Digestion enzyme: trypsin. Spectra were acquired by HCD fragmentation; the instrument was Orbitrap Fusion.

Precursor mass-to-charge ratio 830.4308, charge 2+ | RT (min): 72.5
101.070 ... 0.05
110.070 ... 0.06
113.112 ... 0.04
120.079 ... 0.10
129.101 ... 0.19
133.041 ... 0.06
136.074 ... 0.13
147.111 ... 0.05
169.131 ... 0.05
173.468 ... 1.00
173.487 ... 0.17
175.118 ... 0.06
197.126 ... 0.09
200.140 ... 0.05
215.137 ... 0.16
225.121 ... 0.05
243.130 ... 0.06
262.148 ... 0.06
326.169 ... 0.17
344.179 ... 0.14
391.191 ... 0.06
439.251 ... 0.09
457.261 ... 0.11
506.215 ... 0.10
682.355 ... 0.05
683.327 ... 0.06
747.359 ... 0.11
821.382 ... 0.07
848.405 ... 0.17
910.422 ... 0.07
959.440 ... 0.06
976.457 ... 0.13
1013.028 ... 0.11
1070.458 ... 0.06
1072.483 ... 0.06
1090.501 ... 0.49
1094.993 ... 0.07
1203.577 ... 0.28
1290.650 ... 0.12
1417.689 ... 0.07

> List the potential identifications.
ELTLLNQTLQDESR
Chance of being right: 99%

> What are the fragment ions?
175.118: y1, 262.148: y2, 391.191: y3, 506.215: y4, 747.359: y6, 848.405: y7, 976.457: y8, 1090.501: y9, 1203.577: y10, 243.130: b2, 344.179: b3, 457.261: b4, 959.440: y8-NH3, 1072.483: y9-H2O, 225.121: b2-H2O, 326.169: b3-H2O, 439.251: b4-H2O, 215.137: a2, 101.070: Imm-Q